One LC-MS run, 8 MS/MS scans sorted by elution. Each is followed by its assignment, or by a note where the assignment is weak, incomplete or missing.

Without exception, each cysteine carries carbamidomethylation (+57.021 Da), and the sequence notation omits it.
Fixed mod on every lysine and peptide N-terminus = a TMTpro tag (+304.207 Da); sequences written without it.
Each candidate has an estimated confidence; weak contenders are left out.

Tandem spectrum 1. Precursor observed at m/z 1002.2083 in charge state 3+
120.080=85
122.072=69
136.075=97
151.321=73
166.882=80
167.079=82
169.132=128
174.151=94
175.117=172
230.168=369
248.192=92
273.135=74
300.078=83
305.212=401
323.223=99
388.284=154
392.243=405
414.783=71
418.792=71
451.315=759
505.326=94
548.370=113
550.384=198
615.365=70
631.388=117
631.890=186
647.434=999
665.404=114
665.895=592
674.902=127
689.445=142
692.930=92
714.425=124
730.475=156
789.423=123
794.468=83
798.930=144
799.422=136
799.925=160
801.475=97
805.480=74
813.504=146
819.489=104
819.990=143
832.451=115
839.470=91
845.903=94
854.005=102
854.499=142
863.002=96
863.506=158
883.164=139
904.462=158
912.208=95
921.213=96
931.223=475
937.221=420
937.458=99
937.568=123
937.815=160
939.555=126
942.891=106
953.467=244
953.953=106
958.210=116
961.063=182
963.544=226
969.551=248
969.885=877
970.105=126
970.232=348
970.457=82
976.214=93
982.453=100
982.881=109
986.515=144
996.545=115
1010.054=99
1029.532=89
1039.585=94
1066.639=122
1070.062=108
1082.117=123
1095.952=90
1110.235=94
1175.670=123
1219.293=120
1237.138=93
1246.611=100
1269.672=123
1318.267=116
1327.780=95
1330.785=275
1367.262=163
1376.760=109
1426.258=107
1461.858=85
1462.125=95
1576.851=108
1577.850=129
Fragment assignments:
cleaved tag: 305.212
b1: 392.243
y1: 451.315
y2: 550.384
b7 2+: 631.388
y3: 647.434
b8-H3PO4 2+: 665.895
b9-H3PO4 2+: 714.425
y4-H3PO4: 730.475
b11-H3PO4 2+: 819.489
b11-H3PO4 2+ iso1: 819.990
b12-H3PO4 2+: 863.002
b12-H3PO4 2+ iso1: 863.506
b14-H3PO4 2+: 961.063
parent-H3PO4 3+: 969.551
y6: 986.515
b14 2+: 1010.054
y14-H3PO4 2+: 1039.585
y9: 1269.672
b8-H3PO4: 1330.785
y12: 1576.851
y12 iso1: 1577.850
Best match: SPSGPVKS[+79.9663]PPLSPVGTT[+79.9663]PVK, 95%
Chemical formula: C111[13C]21H223N25[15N]6O42P2
Share of listed intensity explained: 35%
Organism: Homo sapiens

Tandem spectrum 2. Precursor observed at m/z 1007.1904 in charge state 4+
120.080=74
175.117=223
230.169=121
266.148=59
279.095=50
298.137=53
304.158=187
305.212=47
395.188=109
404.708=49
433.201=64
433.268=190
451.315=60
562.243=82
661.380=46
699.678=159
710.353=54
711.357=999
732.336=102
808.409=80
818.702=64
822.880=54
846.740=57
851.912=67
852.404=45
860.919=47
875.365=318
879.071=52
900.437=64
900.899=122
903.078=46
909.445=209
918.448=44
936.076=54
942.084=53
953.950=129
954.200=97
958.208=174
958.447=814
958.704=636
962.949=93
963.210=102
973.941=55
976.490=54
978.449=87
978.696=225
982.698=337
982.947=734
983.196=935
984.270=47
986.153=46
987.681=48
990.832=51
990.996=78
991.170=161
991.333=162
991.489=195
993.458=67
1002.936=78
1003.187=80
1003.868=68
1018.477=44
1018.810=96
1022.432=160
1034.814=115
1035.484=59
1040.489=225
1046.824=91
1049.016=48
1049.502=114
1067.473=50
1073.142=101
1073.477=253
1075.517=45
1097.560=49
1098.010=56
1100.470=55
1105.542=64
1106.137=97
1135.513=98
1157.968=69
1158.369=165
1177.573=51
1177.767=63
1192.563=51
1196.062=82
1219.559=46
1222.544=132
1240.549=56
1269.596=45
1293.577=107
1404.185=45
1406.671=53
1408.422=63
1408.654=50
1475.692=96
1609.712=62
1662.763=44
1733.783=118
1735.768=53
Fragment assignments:
immonium F: 120.080
y1: 175.117
internal PPA: 266.148
internal PAE: 298.137
y2: 304.158
cleaved tag: 305.212
internal PPAE: 395.188
y3: 433.201
b1: 433.268
y4: 562.243
b3: 711.357
y18 3+: 732.336
b4: 808.409
y7: 875.365
b6: 976.490
parent-H3PO4 4+: 982.698
parent-H3PO4 4+ iso1: 982.947
parent-H3PO4 4+ iso2: 983.196
parent-NH3 4+: 1002.936
parent-NH3 4+ iso1: 1003.187
y8: 1022.432
y18-H3PO4 2+: 1049.016
y18 2+: 1098.010
b7: 1105.542
y9: 1135.513
b8: 1192.563
y10: 1222.544
y21-H3PO4 2+: 1240.549
y11: 1293.577
y12: 1406.671
y13-H3PO4: 1475.692
b13-H3PO4: 1733.783
Best match: QYDPPAESQQSES[+79.9663]PPRRDS[+79.9663]LASLFPSEEEER, 85% / QYDPPAESQQS[+79.9663]ESPPRRDS[+79.9663]LASLFPSEEEER, 10%
Chemical formula: C158[13C]7H256N44[15N]2O67P2
Share of listed intensity explained: 45%
Organism: Homo sapiens

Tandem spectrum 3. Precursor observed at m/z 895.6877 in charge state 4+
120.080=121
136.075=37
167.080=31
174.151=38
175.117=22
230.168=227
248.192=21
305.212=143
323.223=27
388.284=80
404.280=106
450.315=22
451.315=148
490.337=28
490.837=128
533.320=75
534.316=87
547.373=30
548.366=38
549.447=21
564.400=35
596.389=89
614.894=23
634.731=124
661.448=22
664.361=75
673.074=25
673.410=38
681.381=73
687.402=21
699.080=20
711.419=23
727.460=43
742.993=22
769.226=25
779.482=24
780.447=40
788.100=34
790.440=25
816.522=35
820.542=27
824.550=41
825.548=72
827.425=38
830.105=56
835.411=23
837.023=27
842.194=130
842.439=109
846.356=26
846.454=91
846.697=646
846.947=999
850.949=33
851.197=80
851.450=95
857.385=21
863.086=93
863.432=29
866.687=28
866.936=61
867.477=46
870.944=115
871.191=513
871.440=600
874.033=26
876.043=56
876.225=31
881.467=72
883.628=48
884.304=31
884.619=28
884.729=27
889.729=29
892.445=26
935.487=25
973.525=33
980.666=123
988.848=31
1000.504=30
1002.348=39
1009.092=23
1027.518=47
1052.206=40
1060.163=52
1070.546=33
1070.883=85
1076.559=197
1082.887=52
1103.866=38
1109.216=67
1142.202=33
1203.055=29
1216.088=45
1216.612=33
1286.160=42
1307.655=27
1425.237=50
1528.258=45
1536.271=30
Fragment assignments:
immonium F: 120.080
immonium Y: 136.075
cleaved tag: 305.212
b1: 404.280
y1: 451.315
y3 2+: 490.837
b2: 533.320
y4 2+: 547.373
y7 3+: 596.389
y8 3+: 634.731
b3: 664.361
y9 3+: 673.074
y9 3+ iso1: 673.410
y10 3+: 711.419
y12 3+: 788.100
y6 2+: 820.542
b4: 827.425
parent-H3PO4 4+: 871.191
parent-H3PO4 4+ iso1: 871.440
y3: 980.666
Best match: VEMYS[+79.9663]GS[+79.9663]DDDDDFNKLPKK, 85% / VEMY[+79.9663]S[+79.9663]GSDDDDDFNKLPKK, 5% / VEMY[+79.9663]SGS[+79.9663]DDDDDFNKLPKK, 5%
Chemical formula: C126[13C]28H245N27[15N]8O54P2S
Share of listed intensity explained: 32%
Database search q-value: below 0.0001
Organism: Homo sapiens

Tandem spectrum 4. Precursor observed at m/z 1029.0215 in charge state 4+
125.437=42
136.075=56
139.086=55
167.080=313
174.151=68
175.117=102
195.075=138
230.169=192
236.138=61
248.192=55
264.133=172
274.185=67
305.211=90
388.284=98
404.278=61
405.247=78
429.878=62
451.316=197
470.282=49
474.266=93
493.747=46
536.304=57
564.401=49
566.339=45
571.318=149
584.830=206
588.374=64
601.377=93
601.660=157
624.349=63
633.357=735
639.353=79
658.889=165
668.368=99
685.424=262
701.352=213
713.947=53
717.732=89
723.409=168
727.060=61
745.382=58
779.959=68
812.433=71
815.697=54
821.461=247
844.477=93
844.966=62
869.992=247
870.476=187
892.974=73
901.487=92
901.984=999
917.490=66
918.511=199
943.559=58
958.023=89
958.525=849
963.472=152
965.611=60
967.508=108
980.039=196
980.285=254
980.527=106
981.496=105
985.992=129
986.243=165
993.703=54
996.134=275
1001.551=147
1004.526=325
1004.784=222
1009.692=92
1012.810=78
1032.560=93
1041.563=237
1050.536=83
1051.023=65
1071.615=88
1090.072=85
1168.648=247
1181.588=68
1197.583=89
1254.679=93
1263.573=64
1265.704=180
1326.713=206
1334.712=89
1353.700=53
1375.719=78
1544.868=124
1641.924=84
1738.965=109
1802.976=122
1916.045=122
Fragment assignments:
cleaved tag: 305.211
b1: 404.278
internal PPPL: 405.247
y1: 451.316
y7 2+: 536.304
y8 2+: 584.830
y2: 588.374
b5 2+: 601.377
b10 3+: 601.660
y9-H2O 2+: 624.349
y9 2+: 633.357
b11 3+: 639.353
b6 2+: 658.889
y3: 685.424
b7 2+: 723.409
b8 2+: 779.959
y13-H3PO4 2+: 821.461
b9 2+: 844.477
y14-H3PO4 2+: 869.992
b10-H2O 2+: 892.974
b10 2+: 901.984
y15-H3PO4 2+: 918.511
b11 2+: 958.525
b3: 965.611
y15 2+: 967.508
parent-H3PO4 4+: 1004.526
parent-H3PO4 4+ iso1: 1004.784
b13-H3PO4 2+: 1041.563
y17-H3PO4 2+: 1050.536
y8: 1168.648
y9: 1265.704
b19-H3PO4 2+: 1375.719
y12-H3PO4: 1544.868
y13-H3PO4: 1641.924
y14-H3PO4: 1738.965
b10: 1802.976
b11: 1916.045
Best match: VKEVHDELEDLPS[+79.9663]PPPPLS[+79.9663]PPPTTSPHK, 99%
Chemical formula: C161[13C]21H291N37[15N]6O59P2
Share of listed intensity explained: 55%
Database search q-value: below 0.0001

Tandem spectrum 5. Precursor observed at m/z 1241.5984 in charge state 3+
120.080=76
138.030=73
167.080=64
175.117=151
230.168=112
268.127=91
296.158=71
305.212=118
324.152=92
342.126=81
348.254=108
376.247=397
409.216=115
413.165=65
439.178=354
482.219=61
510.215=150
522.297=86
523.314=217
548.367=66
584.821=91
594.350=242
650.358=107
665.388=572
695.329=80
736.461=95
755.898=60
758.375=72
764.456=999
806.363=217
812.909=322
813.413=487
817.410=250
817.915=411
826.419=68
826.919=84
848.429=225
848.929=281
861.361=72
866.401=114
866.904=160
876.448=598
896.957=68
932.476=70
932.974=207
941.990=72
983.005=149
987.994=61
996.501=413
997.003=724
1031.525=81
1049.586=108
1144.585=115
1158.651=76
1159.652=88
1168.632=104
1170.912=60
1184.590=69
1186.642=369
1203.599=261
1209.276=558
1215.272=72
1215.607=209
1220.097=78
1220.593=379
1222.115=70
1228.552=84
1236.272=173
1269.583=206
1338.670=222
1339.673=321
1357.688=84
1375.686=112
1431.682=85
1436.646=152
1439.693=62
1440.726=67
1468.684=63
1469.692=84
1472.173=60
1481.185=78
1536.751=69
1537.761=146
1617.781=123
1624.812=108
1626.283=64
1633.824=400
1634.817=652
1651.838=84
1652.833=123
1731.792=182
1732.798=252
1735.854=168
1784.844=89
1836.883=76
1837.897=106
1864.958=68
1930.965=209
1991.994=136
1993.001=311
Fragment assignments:
immonium F: 120.080
y1: 175.117
internal PPT: 296.158
cleaved tag: 305.212
internal PPE: 324.152
internal PED: 342.126
a1: 348.254
b1: 376.247
y3: 409.216
internal PEDA: 413.165
internal PPED: 439.178
internal PPEDA: 510.215
y4: 522.297
b2: 523.314
b9-H2O 2+: 584.821
b3: 594.350
y5: 650.358
b4: 665.388
a5: 736.461
b5: 764.456
b13 2+: 812.909
b13 2+ iso1: 813.413
y16-H3PO4 2+: 817.410
y16-H3PO4 2+ iso1: 817.915
b14 2+: 848.429
b14 2+ iso1: 848.929
y16 2+: 866.401
y16 2+ iso1: 866.904
y7: 876.448
b15 2+: 896.957
b16 2+: 932.476
b17-NH3 2+: 987.994
b17 2+: 996.501
b17 2+ iso1: 997.003
b8: 1049.586
a9: 1158.651
a9 iso1: 1159.652
b9-H2O: 1168.632
y11-H3PO4: 1184.590
b9: 1186.642
y24-H3PO4 2+: 1220.097
y13-H3PO4: 1338.670
y13-H3PO4 iso1: 1339.673
y13: 1436.646
b13: 1624.812
y16-H3PO4: 1633.824
y16-H3PO4 iso1: 1634.817
y16: 1731.792
y16 iso1: 1732.798
b17: 1991.994
b17 iso1: 1993.001
Best match: AFAAVPTSHPPEDAPAQPPTPGPAAS[+79.9663]PEQLSFR, 99%
Chemical formula: C158[13C]7H250N41[15N]2O53P
Share of listed intensity explained: 67%
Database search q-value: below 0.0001
Organism: Homo sapiens

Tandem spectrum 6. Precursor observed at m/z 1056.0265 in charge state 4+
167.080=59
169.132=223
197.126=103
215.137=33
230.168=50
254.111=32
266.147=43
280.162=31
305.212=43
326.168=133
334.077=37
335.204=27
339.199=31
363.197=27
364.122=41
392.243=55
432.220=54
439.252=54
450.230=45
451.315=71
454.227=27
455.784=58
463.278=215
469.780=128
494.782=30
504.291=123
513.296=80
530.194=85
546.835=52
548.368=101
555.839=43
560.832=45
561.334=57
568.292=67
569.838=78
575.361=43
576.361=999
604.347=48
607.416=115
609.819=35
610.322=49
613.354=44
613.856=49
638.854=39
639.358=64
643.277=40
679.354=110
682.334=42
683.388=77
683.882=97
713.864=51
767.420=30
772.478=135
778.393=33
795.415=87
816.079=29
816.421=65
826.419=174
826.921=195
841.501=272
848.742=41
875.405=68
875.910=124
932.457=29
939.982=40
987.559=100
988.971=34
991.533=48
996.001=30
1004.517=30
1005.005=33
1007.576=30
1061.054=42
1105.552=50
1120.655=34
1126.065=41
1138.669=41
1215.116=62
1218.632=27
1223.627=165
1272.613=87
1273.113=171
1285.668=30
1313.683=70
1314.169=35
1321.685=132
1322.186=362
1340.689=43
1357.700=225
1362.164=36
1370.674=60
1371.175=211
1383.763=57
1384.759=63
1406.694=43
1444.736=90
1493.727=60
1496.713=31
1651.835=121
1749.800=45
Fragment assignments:
internal PV-CO: 169.132
internal PV: 197.126
cleaved tag: 305.212
internal PVE: 326.168
internal LPQ: 339.199
internal PVS[+79.9663]: 364.122
b1: 392.243
internal PVEI: 439.252
y1: 451.315
internal ENLP: 454.227
b2: 463.278
a3: 548.368
internal PVEIE: 568.292
b3: 576.361
y2: 607.416
y9 2+: 679.354
internal PVEIEN: 682.334
y10-H3PO4 2+: 713.864
b5: 772.478
y12-H3PO4 2+: 826.419
y12-H3PO4 2+ iso1: 826.921
b6-H3PO4: 841.501
y19 3+: 848.742
y12 2+: 875.405
y12 2+ iso1: 875.910
y14-H3PO4 2+: 939.982
y5: 987.559
y14 2+: 988.971
y16-H3PO4 2+: 1061.054
b8-H2O: 1105.552
b9-H3PO4: 1138.669
b9-H2O: 1218.632
y19-H3PO4 2+: 1223.627
y19 2+: 1272.613
y19 2+ iso1: 1273.113
y21-H3PO4 2+: 1321.685
y21-H3PO4 2+ iso1: 1322.186
y9-NH3: 1340.689
y9: 1357.700
y21-NH3 2+: 1362.164
y21 2+: 1370.674
b12-H3PO4: 1383.763
b12-H3PO4 iso1: 1384.759
y12-H3PO4: 1651.835
y12: 1749.800
Best match: SALPVS[+79.9663]PSISSAPVPVEIENLPQS[+79.9663]PGTDQHDRK, 99%
Chemical formula: C165[13C]14H294N44[15N]4O64P2
Share of listed intensity explained: 65%
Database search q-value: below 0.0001
Organism: Homo sapiens

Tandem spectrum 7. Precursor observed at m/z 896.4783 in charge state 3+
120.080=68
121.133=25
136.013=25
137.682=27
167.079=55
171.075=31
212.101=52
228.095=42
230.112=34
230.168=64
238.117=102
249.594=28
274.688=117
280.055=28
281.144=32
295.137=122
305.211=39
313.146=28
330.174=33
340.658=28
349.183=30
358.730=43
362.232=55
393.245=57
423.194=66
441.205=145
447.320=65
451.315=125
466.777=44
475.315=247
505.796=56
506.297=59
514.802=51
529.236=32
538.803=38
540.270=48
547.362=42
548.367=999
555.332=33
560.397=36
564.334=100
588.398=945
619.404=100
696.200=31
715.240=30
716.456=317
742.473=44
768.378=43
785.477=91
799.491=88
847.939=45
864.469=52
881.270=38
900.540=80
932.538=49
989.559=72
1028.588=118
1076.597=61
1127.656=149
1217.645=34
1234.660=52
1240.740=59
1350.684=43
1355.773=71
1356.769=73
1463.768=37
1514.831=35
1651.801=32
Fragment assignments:
immonium F: 120.080
internal PGG: 212.101
internal TQ: 230.112
y2 2+: 274.688
cleaved tag: 305.211
internal PGGT: 313.146
y4 2+: 358.730
b1: 362.232
y5-H3PO4 2+: 393.245
internal PGGTQ: 441.205
a2: 447.320
y1: 451.315
y6-H3PO4 2+: 466.777
b2: 475.315
y8-H3PO4 2+: 538.803
internal PGGTQV: 540.270
y2: 548.367
b3: 588.398
y3: 619.404
y4: 716.456
b5: 742.473
y5-H3PO4: 785.477
b6: 799.491
b7: 900.540
y6-H3PO4: 932.538
y7-H3PO4: 989.559
b8: 1028.588
y8-H3PO4: 1076.597
b9: 1127.656
y10-H3PO4: 1234.660
b10: 1240.740
b11: 1355.773
b11 iso1: 1356.769
Best match: GLLPGGTQVLDGTSGFS[+79.9663]PAPK, 99%
Chemical formula: C105[13C]14H194N25[15N]4O38P
Share of listed intensity explained: 74%
Organism: Homo sapiens

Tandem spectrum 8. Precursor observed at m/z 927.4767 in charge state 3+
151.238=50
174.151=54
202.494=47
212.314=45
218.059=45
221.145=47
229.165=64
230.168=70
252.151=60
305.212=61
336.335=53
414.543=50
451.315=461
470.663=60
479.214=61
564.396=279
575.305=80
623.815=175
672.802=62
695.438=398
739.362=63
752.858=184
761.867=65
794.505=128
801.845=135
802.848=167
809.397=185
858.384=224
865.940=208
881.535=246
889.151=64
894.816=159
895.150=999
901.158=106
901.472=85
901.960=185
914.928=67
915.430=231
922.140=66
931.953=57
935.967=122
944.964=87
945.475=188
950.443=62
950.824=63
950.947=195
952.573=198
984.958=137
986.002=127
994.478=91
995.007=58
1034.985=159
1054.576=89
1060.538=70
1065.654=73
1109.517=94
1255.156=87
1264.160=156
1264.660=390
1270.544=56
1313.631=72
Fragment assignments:
cleaved tag: 305.212
y1: 451.315
y2: 564.396
b3-H3PO4: 575.305
b9-H3PO4 2+: 623.815
b9 2+: 672.802
y3: 695.438
b11-H3PO4 2+: 752.858
y4: 794.505
b11 2+: 801.845
b12-H3PO4 2+: 809.397
b12 2+: 858.384
b13-H3PO4 2+: 865.940
y5: 881.535
parent-H3PO4 3+: 894.816
b13 2+: 914.928
b15-H3PO4 2+: 944.964
b14 2+: 950.443
y6: 952.573
b15-H2O 2+: 984.958
b16-NH3 2+: 1034.985
y16 2+: 1054.576
y7: 1065.654
Best match: SNS[+79.9663]GRELTDEEILASVMIK, 45% / S[+79.9663]NSGRELTDEEILASVMIK, 45% / SNSGRELT[+79.9663]DEEILASVMIK, 10%

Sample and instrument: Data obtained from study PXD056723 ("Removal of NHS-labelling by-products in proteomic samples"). The study covers Homo sapiens and Bos taurus. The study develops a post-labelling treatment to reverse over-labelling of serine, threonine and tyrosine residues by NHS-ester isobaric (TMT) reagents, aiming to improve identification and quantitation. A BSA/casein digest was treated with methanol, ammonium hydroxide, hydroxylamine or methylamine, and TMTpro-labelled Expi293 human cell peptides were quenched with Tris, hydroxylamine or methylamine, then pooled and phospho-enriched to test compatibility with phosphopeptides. The sample: strain: Expi293; material: cell line tryptic peptides; treatment: pooled quench conditions; extract: phosphopeptide enriched (Zr IMAC); pooled channels: Tris, hydroxylamine, methylamine quench. The peptides come from proteins digested with trypsin. The instrument was Orbitrap Ascend, and the fragmentation method was HCD.